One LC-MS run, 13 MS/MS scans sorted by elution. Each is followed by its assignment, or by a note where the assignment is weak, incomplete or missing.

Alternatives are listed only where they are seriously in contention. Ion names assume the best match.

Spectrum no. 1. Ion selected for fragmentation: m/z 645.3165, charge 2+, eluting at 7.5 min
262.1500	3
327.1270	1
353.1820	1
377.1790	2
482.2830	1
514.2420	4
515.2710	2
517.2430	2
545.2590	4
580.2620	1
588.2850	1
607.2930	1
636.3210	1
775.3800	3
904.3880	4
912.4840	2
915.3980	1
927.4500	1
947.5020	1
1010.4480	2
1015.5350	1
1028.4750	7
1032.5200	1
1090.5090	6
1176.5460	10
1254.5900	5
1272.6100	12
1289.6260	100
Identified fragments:
- 262.15: y2 +SR
- 377.18: y3 +N[Deamidated]
- 514.24: y4 +H
- 904.39: y7 +EFN
- 545.26: y9++ +GK
- 1176.55: y10 +S
- 1028.48: b9
- 580.26: y10-NH3++
- 636.32: p-H2O++
- 1289.63: p
Best match: LSGKEFNHN[Deamidated]SR
Certainty: 99%

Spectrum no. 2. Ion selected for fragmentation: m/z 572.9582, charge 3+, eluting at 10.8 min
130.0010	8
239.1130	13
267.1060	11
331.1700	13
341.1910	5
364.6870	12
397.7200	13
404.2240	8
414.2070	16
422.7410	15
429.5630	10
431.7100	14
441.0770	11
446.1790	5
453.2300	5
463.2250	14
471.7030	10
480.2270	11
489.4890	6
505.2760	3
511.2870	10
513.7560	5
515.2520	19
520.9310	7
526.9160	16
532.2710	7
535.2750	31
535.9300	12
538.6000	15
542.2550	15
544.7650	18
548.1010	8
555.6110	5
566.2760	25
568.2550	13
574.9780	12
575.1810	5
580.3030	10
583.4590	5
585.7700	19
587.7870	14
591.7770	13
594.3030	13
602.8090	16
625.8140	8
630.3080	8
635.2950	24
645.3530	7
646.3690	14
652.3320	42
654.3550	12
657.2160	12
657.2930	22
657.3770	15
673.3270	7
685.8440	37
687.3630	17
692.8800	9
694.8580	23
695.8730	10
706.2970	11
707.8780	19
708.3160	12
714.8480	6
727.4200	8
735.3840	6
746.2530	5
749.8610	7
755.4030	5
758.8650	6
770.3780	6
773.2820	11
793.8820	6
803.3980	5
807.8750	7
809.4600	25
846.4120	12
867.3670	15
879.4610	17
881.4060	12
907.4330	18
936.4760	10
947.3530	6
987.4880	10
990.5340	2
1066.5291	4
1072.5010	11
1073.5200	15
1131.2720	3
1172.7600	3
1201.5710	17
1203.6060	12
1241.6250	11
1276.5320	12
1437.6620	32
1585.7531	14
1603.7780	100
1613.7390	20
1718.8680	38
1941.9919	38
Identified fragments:
- 532.27: y5
- 645.35: y6 +I
- 879.46: y8 +SF
- 936.48: y9 +G
- 630.31: y11++ +H[Carbamidomethyl]E
- 758.87: y13++ +EK
- 1603.78: y14 +S
- 652.33: b5
- 463.23: b8++ +EGS
- 1072.50: b9 +F
- 685.84: b12++ +IQG
- 515.25: y5-NH3
- 749.86: y13-H2O++
- 1585.75: y14-H2O
- 793.88: y14-NH3++
- 907.43: b8-H2O
Best match: LSEKH[Carbamidomethyl]EGSFIQGAEK
Certainty: 45%
Runners-up: LSEKHE[Carbamidomethyl]GSFIQGAEK (10%); [Carbamidomethyl]-LSEKHEGSFIQGAEK (10%); LSEK[Carbamidomethyl]HEGSFIQGAEK (5%); something unlisted (30%)
The site of the modification is ambiguous.

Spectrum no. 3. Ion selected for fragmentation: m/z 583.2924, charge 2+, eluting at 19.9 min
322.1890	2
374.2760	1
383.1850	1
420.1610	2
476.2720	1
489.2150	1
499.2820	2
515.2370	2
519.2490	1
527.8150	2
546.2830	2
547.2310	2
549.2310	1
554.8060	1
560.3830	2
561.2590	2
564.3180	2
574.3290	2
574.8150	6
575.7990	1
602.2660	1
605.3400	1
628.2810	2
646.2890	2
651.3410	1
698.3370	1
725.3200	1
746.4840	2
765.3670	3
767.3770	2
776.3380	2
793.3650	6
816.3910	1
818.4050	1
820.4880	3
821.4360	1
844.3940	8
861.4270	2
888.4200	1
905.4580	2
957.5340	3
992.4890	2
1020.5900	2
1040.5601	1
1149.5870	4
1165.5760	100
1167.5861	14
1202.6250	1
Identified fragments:
- 322.19: y2 +FR
- 564.32: y4 +LE
- 651.34: y5 +S
- 515.24: b3 +[Carbamidomethyl]-WRD
- 602.27: b4 +S
- 844.39: b6 +LE
- 905.46: y7-NH3
- 383.19: b2-NH3
- 698.34: b5-NH3
- 1165.58: p
Best match: [Carbamidomethyl]-WRDSLEFR
Certainty: 25%
Runners-up: something unlisted (75%)

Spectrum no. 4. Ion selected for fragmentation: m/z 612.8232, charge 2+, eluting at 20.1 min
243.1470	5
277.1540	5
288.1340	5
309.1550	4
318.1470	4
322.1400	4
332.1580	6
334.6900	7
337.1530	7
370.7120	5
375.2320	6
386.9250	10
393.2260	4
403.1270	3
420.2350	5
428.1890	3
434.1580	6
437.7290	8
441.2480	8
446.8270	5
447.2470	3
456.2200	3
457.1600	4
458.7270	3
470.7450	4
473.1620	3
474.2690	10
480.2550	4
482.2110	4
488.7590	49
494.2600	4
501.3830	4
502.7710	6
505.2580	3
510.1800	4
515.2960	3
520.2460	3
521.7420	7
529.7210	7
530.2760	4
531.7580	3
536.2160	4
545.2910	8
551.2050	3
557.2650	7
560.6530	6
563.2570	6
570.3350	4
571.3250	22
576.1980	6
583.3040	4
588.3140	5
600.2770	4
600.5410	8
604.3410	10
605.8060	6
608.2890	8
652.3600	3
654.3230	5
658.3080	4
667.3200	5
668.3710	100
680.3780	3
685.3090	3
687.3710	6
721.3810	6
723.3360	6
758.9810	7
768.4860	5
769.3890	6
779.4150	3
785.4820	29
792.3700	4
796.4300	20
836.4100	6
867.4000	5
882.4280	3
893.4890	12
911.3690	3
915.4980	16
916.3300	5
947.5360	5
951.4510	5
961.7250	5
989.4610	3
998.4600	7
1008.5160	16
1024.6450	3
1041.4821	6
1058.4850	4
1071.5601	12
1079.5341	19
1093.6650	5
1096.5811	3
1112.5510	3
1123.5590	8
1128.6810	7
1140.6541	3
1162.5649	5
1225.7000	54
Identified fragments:
- 474.27: y4
- 571.33: y5 +P
- 668.37: y6 +P
- 334.69: y6++
- 796.43: y7 +Q
- 893.49: y8 +P
- 447.25: y8++
- 488.76: y9++ +T[Dehydrated]
- 332.16: b3 +TFT[Dehydrated]
- 557.27: b5 +PQ
- 654.32: b6 +P
- 277.15: y5-H2O++
- 779.42: y7-NH3
- 480.26: y9-NH3++
- 309.16: internal T[Dehydrated]PQ
- 456.22: internal FT[Dehydrated]PQ
- 494.26: internal PPGLE
Best match: TFT[Dehydrated]PQPPGLER
Certainty: 80%
Runners-up: T[Dehydrated]FTPQPPGLER (10%)
The site of the modification is ambiguous.

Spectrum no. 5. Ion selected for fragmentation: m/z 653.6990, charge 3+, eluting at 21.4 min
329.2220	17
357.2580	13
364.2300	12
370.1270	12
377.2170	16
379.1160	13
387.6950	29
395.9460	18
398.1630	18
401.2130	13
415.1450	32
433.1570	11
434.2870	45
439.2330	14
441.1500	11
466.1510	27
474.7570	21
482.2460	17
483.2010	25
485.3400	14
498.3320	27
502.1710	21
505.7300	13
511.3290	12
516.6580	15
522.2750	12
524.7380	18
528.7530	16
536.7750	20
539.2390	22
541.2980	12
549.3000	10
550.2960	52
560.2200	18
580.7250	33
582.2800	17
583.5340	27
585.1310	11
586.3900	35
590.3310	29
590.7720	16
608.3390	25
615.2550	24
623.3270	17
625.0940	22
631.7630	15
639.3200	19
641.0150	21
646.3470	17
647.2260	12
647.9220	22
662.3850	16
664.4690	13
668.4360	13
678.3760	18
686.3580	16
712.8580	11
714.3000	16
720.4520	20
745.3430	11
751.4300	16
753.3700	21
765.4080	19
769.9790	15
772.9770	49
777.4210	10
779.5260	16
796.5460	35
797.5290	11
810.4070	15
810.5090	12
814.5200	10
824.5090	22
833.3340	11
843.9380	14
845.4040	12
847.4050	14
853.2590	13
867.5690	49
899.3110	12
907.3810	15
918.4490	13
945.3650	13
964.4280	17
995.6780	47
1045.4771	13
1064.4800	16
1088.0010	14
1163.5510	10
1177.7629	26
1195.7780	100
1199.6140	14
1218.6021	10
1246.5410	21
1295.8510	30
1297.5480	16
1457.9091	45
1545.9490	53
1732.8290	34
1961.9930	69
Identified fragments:
- 485.34: y4
- 586.39: y5 +T
- 867.57: y8 +APL
- 434.29: y8++
- 995.68: y9 +K
- 498.33: y9++
- 1195.78: y11 +SL
- 647.92: y12++ +V
- 1457.91: y13 +Y
- 772.98: y14++ +S
- 415.15: b4
- 502.17: b5 +S
- 964.43: b9
- 1163.55: b11 +KA
- 582.28: b11++
- 1177.76: y11-H2O
- 720.45: y13-H2O++
- 647.23: b6-H2O
- 833.33: b8-H2O
Best match: [Glu->pyro-Glu]-ESDTSYVSLKAPLTKPLK
Certainty: 25%
Runners-up: something unlisted (75%)

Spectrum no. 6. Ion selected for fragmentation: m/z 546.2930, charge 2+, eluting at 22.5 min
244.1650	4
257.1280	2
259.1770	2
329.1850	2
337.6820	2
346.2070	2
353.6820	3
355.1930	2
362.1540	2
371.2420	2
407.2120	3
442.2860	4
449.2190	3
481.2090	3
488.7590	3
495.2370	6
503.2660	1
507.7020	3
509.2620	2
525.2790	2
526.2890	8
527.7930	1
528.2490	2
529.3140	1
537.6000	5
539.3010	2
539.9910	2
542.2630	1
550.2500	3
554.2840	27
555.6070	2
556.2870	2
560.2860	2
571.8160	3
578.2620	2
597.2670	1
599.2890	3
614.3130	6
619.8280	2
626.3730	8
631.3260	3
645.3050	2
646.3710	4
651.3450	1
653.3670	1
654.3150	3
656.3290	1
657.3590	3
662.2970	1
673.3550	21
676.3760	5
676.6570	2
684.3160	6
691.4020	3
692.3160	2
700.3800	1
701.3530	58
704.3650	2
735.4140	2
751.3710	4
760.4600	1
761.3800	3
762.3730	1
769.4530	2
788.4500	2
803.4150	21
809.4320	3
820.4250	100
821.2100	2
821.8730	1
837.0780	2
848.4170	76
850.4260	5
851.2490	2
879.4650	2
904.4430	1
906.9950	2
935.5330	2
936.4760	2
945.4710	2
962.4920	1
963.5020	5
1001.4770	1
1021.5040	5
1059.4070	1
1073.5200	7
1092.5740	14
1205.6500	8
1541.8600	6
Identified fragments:
- 244.17: y2 +PK
- 407.21: b3 +RP[Oxidation]H
- 554.28: b4 +F
- 701.35: b5 +F
- 848.42: b6 +F
- 945.47: b7 +P
- 684.32: b5-NH3
- 526.29: a4
- 673.36: a5
- 820.43: a6
- 692.32: internal P[Oxidation]HFFF
Best match: RP[Oxidation]HFFFPK
Certainty: 25%
Runners-up: RPH[Oxidation]FFFPK (10%); something unlisted (65%)
The site of the modification is ambiguous.

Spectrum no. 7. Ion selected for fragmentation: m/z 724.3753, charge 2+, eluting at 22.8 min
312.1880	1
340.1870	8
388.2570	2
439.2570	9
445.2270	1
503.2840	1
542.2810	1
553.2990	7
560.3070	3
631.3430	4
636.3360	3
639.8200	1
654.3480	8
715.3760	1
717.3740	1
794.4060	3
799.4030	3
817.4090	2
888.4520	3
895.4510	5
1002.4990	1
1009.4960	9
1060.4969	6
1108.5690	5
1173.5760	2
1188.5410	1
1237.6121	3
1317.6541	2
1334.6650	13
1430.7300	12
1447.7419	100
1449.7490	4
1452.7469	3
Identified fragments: -
Best match: unknown

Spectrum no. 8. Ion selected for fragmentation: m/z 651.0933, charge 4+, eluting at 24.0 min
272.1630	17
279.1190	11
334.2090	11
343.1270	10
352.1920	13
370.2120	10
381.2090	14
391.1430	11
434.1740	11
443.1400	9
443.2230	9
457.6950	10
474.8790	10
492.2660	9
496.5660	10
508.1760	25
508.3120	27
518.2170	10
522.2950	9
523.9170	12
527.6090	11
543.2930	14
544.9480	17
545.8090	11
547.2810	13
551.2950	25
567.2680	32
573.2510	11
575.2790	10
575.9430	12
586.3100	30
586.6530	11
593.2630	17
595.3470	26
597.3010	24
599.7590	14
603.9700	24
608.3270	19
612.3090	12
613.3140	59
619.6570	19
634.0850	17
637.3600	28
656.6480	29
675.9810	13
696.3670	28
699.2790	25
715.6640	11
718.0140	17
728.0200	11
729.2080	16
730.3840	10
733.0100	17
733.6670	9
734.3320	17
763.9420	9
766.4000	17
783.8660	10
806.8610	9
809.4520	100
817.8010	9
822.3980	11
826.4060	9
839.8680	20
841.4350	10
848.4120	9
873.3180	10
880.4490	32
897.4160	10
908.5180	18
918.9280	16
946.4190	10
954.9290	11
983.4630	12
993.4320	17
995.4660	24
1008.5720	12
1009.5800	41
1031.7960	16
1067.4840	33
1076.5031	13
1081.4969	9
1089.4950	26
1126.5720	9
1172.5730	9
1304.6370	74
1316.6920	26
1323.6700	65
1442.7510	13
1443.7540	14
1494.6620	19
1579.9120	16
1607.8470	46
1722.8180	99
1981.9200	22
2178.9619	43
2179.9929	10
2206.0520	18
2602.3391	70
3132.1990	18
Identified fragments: -
Best match: unknown

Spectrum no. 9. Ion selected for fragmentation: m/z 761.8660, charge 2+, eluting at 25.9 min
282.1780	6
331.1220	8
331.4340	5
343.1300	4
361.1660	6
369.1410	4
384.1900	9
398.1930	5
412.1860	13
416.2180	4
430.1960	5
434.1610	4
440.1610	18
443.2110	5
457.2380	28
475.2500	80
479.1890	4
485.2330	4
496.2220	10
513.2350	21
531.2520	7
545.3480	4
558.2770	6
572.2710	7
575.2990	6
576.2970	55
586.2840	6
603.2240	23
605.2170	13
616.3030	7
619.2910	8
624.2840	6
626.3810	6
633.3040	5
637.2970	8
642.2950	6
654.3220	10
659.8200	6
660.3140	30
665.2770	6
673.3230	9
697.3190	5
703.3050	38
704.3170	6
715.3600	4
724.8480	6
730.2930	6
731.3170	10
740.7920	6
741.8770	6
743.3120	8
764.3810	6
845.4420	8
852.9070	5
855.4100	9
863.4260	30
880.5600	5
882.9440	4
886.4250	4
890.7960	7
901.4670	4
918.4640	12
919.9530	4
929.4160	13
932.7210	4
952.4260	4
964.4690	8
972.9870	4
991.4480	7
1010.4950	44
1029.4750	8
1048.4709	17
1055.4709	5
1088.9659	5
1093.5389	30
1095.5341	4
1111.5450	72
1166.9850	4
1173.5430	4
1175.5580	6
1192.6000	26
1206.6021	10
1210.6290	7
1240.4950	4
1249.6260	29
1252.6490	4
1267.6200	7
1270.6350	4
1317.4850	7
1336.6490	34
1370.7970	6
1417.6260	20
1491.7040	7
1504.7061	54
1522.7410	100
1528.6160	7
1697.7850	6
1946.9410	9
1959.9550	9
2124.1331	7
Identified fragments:
- 475.25: y5
- 576.30: y6 +T
- 863.43: y8 +TW
- 1010.50: y9 +F
- 1093.54: y10 +T[Dehydrated]
- 1192.60: y11 +V
- 1249.63: y12 +G
- 1336.65: y13 +S
- 331.12: b4
- 430.20: b5 +V
- 513.24: b6 +T[Dehydrated]
- 1048.47: b10
- 361.17: y4-NH3
- 457.24: y5-H2O
- 1175.56: y11-NH3
- 616.30: y12-H2O++
- 659.82: y13-H2O++
- 660.31: y13-NH3++
- 412.19: b5-H2O
- 642.30: b7-H2O
- 929.42: b9-H2O
- 485.23: a6
Best match: DASGVT[Dehydrated]FTWTPSSGK
Certainty: 65%
Runners-up: DAS[Dehydrated]GVTFTWTPSSGK (10%); something unlisted (25%)
The site of the modification is ambiguous.

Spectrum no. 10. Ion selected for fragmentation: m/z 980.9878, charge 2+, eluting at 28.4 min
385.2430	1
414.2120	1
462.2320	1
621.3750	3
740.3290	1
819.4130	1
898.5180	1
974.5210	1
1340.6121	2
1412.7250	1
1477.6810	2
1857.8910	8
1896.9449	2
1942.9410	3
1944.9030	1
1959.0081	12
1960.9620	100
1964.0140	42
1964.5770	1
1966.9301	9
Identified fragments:
- 462.23: y3 +WEK
- 1340.61: y10
- 1477.68: y11 +H
- 385.24: b4
- 621.38: b6 +VH
Best match: TVIAVHYLDETEQWEK
Certainty: 85%
Runners-up: something unlisted (15%)

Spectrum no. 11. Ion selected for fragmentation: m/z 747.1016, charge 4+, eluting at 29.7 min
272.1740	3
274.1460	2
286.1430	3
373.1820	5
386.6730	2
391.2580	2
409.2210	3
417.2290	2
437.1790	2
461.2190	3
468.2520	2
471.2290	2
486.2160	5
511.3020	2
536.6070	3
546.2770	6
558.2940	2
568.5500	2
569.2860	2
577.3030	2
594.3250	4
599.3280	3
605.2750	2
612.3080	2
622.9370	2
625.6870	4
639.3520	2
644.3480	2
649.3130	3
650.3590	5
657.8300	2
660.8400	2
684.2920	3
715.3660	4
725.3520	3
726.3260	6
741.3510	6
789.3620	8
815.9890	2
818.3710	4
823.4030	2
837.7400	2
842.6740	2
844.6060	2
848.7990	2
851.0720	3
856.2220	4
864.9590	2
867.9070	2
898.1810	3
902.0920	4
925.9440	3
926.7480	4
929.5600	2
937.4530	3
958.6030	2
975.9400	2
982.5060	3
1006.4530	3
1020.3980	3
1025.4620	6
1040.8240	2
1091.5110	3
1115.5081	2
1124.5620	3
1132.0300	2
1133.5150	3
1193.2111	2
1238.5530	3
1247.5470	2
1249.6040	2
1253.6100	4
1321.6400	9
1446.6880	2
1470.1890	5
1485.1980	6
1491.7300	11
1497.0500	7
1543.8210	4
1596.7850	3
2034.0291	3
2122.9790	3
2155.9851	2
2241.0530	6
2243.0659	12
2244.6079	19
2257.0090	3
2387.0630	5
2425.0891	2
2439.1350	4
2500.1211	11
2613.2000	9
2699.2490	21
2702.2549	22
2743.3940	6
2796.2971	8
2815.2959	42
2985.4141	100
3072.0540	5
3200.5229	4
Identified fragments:
- 409.22: y3 +FSR
- 546.28: y4 +H
- 789.36: y6 +QD
- 2387.06: y19
- 2500.12: y20 +L
- 2613.20: y21 +L
- 2815.30: y23 +DS
- 286.14: b2 +[Carbamidomethyl]-ID
- 599.33: b5 +SLL
- 536.61: b13+++
- 386.67: y6-NH3++
- 1006.45: y16-NH3++
- 468.25: b4-H2O
- 612.31: b10-H2O++
Best match: [Carbamidomethyl]-IDSLLENDRQQTHMLDVMQDHFSR
Certainty: 30%
Runners-up: ID[Carbamidomethyl]SLLENDRQQTHMLDVMQDHFSR (10%); something unlisted (60%)
The site of the modification is ambiguous.

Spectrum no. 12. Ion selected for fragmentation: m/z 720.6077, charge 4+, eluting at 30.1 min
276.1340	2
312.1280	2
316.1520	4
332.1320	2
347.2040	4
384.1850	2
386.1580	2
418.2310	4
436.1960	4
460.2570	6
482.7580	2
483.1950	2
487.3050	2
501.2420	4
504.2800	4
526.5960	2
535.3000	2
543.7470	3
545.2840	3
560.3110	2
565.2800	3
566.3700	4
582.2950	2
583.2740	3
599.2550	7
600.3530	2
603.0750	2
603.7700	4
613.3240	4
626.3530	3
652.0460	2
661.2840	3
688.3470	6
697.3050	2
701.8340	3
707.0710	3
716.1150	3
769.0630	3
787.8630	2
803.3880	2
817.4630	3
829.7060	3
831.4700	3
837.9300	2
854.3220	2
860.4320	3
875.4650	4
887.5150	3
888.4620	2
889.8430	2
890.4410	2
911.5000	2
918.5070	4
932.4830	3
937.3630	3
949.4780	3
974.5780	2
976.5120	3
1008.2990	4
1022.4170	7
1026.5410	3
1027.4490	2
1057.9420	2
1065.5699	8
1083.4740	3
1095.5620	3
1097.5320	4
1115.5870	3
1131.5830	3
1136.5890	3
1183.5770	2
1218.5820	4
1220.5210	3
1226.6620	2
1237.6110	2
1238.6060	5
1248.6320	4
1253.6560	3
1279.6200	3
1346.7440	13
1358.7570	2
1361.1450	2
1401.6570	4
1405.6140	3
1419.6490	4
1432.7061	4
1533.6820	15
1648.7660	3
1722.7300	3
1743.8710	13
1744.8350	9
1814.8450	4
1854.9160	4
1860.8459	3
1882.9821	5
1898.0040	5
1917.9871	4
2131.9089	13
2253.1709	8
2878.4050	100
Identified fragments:
- 504.28: y4
- 817.46: y6 +QK[Carbamidomethyl]
- 918.51: y7 +T
- 1065.57: y8 +F
- 1136.59: y9 +A
- 1346.74: y11 +PL
- 860.43: y22+++
- 1083.47: b10
- 1220.52: b11 +H
- 1533.68: b14 +EAL
- 1814.85: b17 +PLA
- 384.19: b4-H2O
- 716.12: p-H2O++++
Best match: KGDTFSC[Carbamidomethyl]MVGHEALPLAFTQK[Carbamidomethyl]TIDR
Certainty: 30%
Runners-up: KGDTFSC[Carbamidomethyl]MVGHEALPLAFTQKTID[Carbamidomethyl]R (5%); something unlisted (65%)
The site of the modification is ambiguous.

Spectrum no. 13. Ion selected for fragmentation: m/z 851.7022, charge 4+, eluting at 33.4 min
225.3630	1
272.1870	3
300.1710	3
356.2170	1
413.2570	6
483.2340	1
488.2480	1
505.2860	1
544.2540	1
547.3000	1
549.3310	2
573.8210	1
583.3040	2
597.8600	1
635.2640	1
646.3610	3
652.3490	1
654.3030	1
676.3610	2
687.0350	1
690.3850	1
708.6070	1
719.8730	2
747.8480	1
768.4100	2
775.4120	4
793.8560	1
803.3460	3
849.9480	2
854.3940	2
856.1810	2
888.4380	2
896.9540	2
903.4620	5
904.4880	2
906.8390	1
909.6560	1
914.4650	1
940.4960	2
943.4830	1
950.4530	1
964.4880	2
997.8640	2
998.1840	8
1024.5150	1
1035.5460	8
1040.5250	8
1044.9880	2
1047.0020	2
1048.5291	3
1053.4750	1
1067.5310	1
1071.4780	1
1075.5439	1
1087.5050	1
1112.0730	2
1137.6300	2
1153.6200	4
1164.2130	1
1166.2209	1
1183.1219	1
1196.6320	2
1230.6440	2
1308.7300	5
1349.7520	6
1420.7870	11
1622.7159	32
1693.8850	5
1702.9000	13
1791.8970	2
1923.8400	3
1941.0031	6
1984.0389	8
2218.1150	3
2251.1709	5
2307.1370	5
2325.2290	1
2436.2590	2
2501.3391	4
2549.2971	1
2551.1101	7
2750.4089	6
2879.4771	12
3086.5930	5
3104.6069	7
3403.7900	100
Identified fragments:
- 646.36: y6
- 775.41: y7 +E
- 903.46: y8 +Q
- 1040.53: y9 +H
- 1153.62: y10 +I
- 1349.75: y12 +PV
- 1420.79: y13 +A
- 768.41: y14++ +D
- 896.95: y16++ +QE
- 1048.53: y19++ +GVF
- 2436.26: y22 +KPD
- 997.86: y26+++
- 3104.61: y27 +I
- 1035.55: y27+++
- 300.17: b2 +WL
- 413.26: b3 +I
- 1308.73: b10
- 1984.04: b16
- 2251.17: b19 +APV
- 2501.34: b21 +IH
- 888.44: y16-NH3++
- 3086.59: y27-H2O
- 1067.53: b18-H2O++
- 3403.79: p
- 356.22: internal ILE
Best match: WLILEK[Carbamidomethyl]QKPDGVFQEDAPVIHQEMIGGLR
Certainty: 15%
Runners-up: WLILEKQK[Carbamidomethyl]PDGVFQEDAPVIHQEMIGGLR (10%); WLILE[Carbamidomethyl]KQKPDGVFQEDAPVIHQEMIGGLR (5%); WLILEKQKPD[Carbamidomethyl]GVFQEDAPVIHQEMIGGLR (5%); something unlisted (65%)
The site of the modification is ambiguous.

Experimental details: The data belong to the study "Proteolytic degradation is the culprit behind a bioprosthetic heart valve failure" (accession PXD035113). The biological source of the sample is Homo sapiens. Leaflet tissue homogenised in T-PER with protease inhibitors, acetone precipitation, urea, DTT/iodoacetamide, trypsin digestion, C18 ZipTip desalting; nanoUHPLC C18 (Bruker Fifteen column), timsTOF Pro DDA-PASEF, positive mode. The protein sample was treated with trypsin for digestion.